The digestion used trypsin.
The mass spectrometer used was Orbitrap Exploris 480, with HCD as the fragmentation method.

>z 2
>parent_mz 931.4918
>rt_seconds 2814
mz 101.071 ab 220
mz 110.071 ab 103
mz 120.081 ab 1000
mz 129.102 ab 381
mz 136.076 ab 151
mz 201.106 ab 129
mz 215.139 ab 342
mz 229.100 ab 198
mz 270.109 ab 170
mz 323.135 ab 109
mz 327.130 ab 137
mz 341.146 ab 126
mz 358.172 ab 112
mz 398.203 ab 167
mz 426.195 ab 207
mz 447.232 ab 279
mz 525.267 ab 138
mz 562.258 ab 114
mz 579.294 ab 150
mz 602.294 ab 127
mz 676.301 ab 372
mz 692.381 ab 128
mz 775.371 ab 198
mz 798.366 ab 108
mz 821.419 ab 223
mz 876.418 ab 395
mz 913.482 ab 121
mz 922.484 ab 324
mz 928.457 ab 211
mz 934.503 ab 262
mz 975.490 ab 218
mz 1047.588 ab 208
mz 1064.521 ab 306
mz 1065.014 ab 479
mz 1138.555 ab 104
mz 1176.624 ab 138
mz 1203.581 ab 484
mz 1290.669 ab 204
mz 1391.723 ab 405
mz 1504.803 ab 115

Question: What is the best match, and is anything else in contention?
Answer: QTQITNELLEITTAMR
How sure: 0.99

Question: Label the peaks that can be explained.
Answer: 101.071: a1, 341.146: b3-NH3, 358.172: b3, 579.294: y5, 692.381: y6, 798.366: b7-NH3, 821.419: y7, 922.484: precursor-H2O++, 934.503: y8, 1047.588: y9, 1176.624: y10, 1290.669: y11, 1391.723: y12, 1504.803: y13

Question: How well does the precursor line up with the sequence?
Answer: Compared with the calculated m/z (931.4880), the error amounts to +4.0 ppm.

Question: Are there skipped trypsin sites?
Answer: No missed cleavages.

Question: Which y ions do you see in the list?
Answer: y5, y6, y7, y8, y9, y10, y11, y12 and y13.